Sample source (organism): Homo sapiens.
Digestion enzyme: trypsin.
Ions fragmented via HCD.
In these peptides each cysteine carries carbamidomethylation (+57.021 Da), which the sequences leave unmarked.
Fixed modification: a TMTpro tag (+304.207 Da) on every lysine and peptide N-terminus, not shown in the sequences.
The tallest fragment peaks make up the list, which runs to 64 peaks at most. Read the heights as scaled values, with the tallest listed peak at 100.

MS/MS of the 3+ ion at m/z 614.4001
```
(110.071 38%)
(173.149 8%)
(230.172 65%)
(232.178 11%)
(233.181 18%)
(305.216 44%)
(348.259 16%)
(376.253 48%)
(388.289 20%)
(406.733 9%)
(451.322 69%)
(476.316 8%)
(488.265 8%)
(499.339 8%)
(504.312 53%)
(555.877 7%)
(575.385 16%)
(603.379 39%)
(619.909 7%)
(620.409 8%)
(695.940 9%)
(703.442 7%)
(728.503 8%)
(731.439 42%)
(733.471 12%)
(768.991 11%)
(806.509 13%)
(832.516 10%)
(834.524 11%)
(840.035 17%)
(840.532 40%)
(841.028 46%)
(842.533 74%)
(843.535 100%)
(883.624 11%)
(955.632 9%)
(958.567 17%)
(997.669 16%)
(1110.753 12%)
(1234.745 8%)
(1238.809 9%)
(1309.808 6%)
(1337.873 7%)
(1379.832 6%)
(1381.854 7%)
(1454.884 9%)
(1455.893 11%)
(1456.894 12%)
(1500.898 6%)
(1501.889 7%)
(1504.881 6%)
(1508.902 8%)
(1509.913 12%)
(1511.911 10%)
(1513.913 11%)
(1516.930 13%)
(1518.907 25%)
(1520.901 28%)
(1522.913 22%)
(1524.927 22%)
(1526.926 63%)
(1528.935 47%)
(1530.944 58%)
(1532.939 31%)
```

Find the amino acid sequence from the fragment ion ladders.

Precursor m/z 614.4001, charge 3+, neutral mass 1840.178 Da.

y ions: C-terminus first, starting mass water plus a proton (19.018):
y1 451.322: +432.304 = K(+304.21)
y2 883.624: +432.302 = K(+304.21)
y3 997.669: +114.045 = N
y4 1110.753: +113.084 = L/I
y5 1238.809: +128.056 = Q
y6 1337.873: +99.064 = V
From the end of the y ladder to the whole peptide (MH+): 503.31 = a gap, perhaps A + Q, after taking off the terminal +304.21

b series, read from the N-terminus, starting from a proton (1.007):
b1 376.253: +375.246 = A with the terminal +304.21
b2 504.312: +128.059 = Q
b3 603.379: +99.067 = V
b4 731.439: +128.060 = Q
b6 958.567: +227.128 = a gap, perhaps A + R, or L/I + N, or Q + V
What is left from the last b ion to MH+ less water: 864.61 = tentatively K(+304.21) + K(+304.21)

AQVQLNKK matches; calculated mass 1840.172 Da. The ladders do not distinguish L from I.

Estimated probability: 0.99
Peak annotations:
y1: 451.322
y2: 883.624
y3: 997.669
y3^2: 499.339
y4: 1110.753
y4^2: 555.877
y5: 1238.809
y5^2: 619.909
y6: 1337.873
y7^2: 733.471
b1: 376.253
b2: 504.312
b3: 603.379
b4: 731.439
b6: 958.567
b7^2: 695.940
a1: 348.259
a2: 476.316
a3: 575.385
a4: 703.442
intact tag: 305.216
y5^2 M+1: 620.409